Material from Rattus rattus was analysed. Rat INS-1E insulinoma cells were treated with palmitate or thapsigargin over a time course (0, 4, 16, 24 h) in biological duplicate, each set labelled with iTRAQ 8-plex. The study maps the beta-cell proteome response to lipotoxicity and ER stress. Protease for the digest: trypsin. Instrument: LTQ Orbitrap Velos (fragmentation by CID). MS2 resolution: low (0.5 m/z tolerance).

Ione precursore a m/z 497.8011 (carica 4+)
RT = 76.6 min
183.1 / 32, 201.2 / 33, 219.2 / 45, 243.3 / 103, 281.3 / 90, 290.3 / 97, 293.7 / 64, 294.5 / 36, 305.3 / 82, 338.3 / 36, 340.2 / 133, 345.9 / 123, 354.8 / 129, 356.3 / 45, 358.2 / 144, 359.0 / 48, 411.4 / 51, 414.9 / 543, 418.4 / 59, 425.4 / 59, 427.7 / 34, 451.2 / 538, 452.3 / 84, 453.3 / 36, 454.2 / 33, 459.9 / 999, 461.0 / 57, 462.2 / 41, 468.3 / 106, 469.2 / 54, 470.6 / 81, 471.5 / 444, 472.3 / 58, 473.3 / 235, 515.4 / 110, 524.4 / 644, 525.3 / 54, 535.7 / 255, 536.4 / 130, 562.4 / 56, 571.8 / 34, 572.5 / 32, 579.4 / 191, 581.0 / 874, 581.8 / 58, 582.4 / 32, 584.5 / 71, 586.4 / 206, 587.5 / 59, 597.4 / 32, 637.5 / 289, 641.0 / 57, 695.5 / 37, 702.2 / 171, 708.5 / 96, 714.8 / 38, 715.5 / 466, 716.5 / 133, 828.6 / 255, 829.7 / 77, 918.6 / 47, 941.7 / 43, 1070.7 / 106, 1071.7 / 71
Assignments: y1 451.2, y2 579.4, y2++ 290.3, y3 708.5, y3++ 354.8, y4++ 411.4, y5 918.6, y5++ 459.9, y6++ 524.4, y7++ 581.0, y8++ 637.5, y9++ 702.2, b2 473.3, b3 586.4, b4 715.5, b4++ 358.2, b5 828.6, b5++ 414.9, b6 941.7, b6++ 471.5, b7 1070.7, b7++ 535.7, b8++ 584.5, b9++ 641.0, y2-NH3 562.4, y6-H2O++ 515.4, y1 iso1 452.3, b3 iso1 587.5, b4 iso1 716.5, b5 iso1 829.7, b7 iso1 1071.7
ID: [iTRAQ8plex]-PALELLEPIEQK[iTRAQ8plex] (0.99)
Mods: an iTRAQ 8-plex tag on the N-terminus and an iTRAQ 8-plex tag on K12
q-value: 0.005
Source protein: Rab GDP dissociation inhibitor beta (Gdi2, P50399)
Precursor neutral mass: 1987.175 Da